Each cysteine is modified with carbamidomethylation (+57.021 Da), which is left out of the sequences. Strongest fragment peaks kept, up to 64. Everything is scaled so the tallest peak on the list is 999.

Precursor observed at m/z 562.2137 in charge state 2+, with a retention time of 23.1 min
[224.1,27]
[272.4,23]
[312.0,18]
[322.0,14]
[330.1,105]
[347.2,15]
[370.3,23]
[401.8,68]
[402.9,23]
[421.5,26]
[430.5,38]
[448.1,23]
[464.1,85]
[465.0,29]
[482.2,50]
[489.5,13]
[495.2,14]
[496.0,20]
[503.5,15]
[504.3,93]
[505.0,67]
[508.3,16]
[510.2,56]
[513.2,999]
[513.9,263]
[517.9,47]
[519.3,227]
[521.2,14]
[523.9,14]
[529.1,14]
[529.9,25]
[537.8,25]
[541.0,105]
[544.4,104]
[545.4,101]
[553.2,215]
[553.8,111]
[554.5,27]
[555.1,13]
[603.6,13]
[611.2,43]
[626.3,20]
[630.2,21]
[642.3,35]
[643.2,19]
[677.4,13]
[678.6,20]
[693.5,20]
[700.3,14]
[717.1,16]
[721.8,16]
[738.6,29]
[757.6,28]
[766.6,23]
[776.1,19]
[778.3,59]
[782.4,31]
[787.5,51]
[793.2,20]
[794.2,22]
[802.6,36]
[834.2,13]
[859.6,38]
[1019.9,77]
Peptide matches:
#1 S[Phospho]PGCEPGSPR	strong
Chemical formula: C41H67N14O19PS; Precursor mass error: -3.3 ppm; Matched intensity: 18%; Bonds covered: 5 of 9; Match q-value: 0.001; Observed mass: 1122.413 Da
Marked peaks: 224.1 [b3-H3PO4] | 272.4 [y2] | 401.8 [y7++] | 430.5 [y8++] | 464.1 [b4-H2O] | 465.0 [b4-H2O isotope] | 482.2 [b4] | 553.2 [p-H2O++] | 611.2 [b5] | 642.3 [y6] | 643.2 [y6 isotope] | 802.6 [y7] | 859.6 [y8]

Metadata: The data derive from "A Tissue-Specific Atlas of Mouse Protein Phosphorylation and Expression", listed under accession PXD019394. Origin (species): Mus musculus. Experimental condition: run type: fraction series; material: testis; extract: phosphopeptides, SCX-IMAC enrichment; fraction: 4. The protease here was trypsin. Instrument: LTQ Orbitrap, CID. Fragment tolerance: 0.5 m/z.